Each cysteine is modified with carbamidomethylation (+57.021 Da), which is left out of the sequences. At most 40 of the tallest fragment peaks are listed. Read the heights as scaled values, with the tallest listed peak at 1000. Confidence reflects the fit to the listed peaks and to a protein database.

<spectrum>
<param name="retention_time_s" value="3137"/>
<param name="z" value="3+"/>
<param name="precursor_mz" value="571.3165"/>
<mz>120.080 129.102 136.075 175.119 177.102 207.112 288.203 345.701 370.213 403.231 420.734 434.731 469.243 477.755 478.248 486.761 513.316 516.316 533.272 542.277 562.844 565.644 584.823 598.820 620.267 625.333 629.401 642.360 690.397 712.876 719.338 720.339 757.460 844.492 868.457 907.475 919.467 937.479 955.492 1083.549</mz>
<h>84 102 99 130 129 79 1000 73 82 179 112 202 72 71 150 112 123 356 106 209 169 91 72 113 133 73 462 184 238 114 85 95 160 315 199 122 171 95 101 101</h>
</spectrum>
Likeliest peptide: KLRDEPESQLLDIR [99%]
Formula: C73H126N22O25
Error: +0.7 ppm
Matched intensity: 70%
Bond coverage: 10 of 13
Protein's organism: Pisum sativum
Order taken from the database: K1-D4
Ions assigned:
mz,ion
175.119,y1
288.203,y2
370.213,b6++
403.231,y3
434.731,b7++
469.243,b8-H2O++
478.248,b8++
513.316,b4
516.316,y4
533.272,b9-H2O++
542.277,b9++
565.644,parent-NH3+++
598.820,b10++
625.333,b5-NH3
629.401,y5
642.360,b5
712.876,b12++
757.460,y6
844.492,y7
868.457,b7
937.479,b8-H2O
955.492,b8
1083.549,b9

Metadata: The sample under study is from Lathyrus oleraceus. Sample details: material: chloroplast membrane fraction; extract: sucrose gradient membrane fraction, in-gel tryptic digest. The peptides result from digestion with trypsin. Instrument for these spectra: Orbitrap Eclipse.